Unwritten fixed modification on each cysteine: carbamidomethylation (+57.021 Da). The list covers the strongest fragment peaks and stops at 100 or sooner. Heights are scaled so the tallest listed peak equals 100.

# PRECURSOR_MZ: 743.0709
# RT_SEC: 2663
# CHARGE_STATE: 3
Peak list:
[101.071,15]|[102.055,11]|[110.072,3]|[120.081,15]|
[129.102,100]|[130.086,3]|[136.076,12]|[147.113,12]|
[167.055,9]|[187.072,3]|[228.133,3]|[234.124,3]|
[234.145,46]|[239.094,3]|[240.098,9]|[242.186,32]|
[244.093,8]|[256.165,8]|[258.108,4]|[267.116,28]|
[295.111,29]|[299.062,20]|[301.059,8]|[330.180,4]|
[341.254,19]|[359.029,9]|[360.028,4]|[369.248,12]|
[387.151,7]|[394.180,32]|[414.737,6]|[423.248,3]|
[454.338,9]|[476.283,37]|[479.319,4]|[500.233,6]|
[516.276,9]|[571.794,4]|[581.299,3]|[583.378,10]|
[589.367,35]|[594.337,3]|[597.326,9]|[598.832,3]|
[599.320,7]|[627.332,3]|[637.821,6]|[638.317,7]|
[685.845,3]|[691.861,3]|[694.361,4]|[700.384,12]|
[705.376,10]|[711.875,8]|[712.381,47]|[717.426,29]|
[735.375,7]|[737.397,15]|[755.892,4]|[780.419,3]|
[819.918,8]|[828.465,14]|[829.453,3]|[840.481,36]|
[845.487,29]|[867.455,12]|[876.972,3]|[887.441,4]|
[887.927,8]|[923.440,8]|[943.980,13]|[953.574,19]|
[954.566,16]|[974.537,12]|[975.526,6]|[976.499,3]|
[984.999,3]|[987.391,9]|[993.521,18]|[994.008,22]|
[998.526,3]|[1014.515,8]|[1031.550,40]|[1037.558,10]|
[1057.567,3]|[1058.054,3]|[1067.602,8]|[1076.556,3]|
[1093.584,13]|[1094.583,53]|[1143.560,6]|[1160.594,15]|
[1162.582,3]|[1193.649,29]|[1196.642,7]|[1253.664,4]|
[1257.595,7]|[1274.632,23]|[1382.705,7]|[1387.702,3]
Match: IKVLEEQINEGEQQLKSKN
Probability correct: 99%
Also possible: -
Mods: none
Theoretical neutral mass: 2226.1856 Da
Cleavages seen: 14 of 18
From protein: Sorting nexin-4 (SNX4, O95219)
Position in protein: 375-393
Species: Homo sapiens
Order taken from the database: E6-Q7, K16-N19
Peak labels: 476.283 = y4, 589.367 = y5, 717.426 = y6, 845.487 = y7, 423.248 = y7^2, 974.537 = y8, 1031.550 = y9, 516.276 = y9^2, 1160.594 = y10, 1274.632 = y11, 637.821 = y11^2, 1387.702 = y12, 694.361 = y12^2, 887.441 = y15^2, 943.980 = y16^2, 993.521 = y17^2, 1057.567 = y18^2, 705.376 = y18^3, 242.186 = b2, 341.254 = b3, 454.338 = b4, 583.378 = b5, 840.481 = b7, 953.574 = b8, 1067.602 = b9, 1196.642 = b10, 598.832 = b10^2, 1253.664 = b11, 627.332 = b11^2, 1382.705 = b12, 691.861 = b12^2, 755.892 = b13^2, 819.918 = b14^2, 330.180 = y3-H2O, 828.465 = y7-NH3, 414.737 = y7-NH3^2, 1014.515 = y9-NH3, 1143.560 = y10-NH3, 571.794 = y10-H2O^2, 1257.595 = y11-NH3, 685.845 = y12-NH3^2, 984.999 = y17-NH3^2, 867.455 = b15-H2O^2, 975.526 = b17-NH3^2, 737.397 = precursor-NH3^3, 187.072 = int(EG), 228.133 = int(IN), 240.098 = int(EQ-H2O), 244.093 = int(NE), 258.108 = int(EQ), 387.151 = int(EEQ), 500.233 = int(LEEQ), 101.071 = imm(Q), 102.055 = imm(E), 638.317 = y11^2+i

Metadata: Species of origin: Homo sapiens. Recorded for this sample: strain: Jurkat; extract: K-GG peptide immunoprecipitation; method: SILAC triple labelling (light/medium/heavy), basic reversed-phase fractionation; fraction: basic reversed-phase fraction 5. Ions fragmented via HCD.